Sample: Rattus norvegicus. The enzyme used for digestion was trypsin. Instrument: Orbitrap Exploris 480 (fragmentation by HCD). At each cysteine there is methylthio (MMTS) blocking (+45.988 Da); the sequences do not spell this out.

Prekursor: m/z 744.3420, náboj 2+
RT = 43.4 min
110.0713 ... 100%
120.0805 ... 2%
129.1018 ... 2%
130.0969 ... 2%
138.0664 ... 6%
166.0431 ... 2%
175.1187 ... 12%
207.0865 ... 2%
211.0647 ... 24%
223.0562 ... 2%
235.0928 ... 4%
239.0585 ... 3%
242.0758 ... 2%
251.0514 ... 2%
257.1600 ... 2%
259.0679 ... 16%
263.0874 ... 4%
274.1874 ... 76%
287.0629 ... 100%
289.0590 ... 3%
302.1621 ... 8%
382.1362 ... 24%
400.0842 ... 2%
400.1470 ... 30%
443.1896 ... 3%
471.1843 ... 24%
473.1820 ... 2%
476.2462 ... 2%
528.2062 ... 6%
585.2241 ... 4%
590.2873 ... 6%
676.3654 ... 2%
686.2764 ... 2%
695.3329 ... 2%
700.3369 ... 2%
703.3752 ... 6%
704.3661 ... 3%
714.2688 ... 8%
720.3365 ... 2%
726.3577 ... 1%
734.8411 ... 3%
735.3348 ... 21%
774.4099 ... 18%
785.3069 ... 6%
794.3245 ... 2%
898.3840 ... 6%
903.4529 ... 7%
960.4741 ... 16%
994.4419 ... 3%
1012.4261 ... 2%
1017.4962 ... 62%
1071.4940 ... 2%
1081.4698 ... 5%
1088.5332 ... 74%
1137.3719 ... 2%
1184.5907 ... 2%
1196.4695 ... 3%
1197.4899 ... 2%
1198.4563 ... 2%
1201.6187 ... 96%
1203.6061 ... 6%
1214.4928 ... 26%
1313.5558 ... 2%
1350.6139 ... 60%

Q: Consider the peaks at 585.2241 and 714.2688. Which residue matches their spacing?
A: Gap: 129.0447 | Match: glutamate (E) | Residue mass: 129.0426

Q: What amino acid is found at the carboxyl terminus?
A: Arginine, i.e. R.

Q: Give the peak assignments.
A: {"immonium H": 110.0713, "y1": 175.1187, "CL-CO internal": 235.0928, "y2-NH3": 257.1600, "a2": 259.0679, "CL internal": 263.0874, "y2": 274.1874, "b2": 287.0629, "b3-H2O": 382.1362, "b3": 400.1470, "a4": 443.1896, "b4": 471.1843, "y4": 476.2462, "b5": 528.2062, "b6": 585.2241, "y5": 590.2873, "a7": 686.2764, "y6": 703.3752, "b7": 714.2688, "precursor-H2O++": 735.3348, "y7": 774.4099, "b8": 785.3069, "b9": 898.3840, "y8": 903.4529, "y9": 960.4741, "b10": 1012.4261, "y10": 1017.4962, "y11": 1088.5332, "y12-NH3": 1184.5907, "y12": 1201.6187, "b12": 1214.4928, "b13": 1313.5558, "y13": 1350.6139}

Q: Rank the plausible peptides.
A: HCLAGGEALNSDVR (near certain, 99%)

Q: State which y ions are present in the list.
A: y1, y2, y4, y5, y6, y7, y8, y9, y10, y11, y12 and y13.

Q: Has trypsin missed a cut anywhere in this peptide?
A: Zero.

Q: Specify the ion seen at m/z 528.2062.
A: Ion b5 is the peak at m/z 528.2062: the first 5 residues (HCLAG), charge 1+.

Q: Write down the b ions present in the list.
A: b2, b3, b4, b5, b6, b7, b8, b9, b10, b12 and b13.